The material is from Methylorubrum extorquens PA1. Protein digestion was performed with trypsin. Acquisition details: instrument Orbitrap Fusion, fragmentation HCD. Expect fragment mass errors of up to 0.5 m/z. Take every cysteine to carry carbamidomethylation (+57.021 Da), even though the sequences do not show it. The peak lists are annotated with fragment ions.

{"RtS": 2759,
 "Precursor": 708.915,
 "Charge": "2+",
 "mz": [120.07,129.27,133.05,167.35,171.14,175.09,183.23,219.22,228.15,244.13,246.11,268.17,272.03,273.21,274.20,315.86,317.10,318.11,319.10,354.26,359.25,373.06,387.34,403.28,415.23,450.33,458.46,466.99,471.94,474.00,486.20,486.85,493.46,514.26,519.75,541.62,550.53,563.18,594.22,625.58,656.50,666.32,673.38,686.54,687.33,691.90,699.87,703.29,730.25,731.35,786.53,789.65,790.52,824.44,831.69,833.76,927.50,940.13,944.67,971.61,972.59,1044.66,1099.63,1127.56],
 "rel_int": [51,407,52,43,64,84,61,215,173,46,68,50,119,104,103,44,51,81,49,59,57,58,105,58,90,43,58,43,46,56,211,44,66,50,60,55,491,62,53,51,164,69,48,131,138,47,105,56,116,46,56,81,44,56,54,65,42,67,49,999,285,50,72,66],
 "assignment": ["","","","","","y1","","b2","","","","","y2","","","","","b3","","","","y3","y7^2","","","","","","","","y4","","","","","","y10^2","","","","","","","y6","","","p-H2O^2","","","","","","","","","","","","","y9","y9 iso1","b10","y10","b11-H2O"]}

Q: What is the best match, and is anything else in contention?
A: FAVKPTSSILTPR
Chance of being right: 0.99

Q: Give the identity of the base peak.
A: m/z: 971.61 | Ion: y9 | Description: the last 9 residues (PTSSILTPR), charge 1+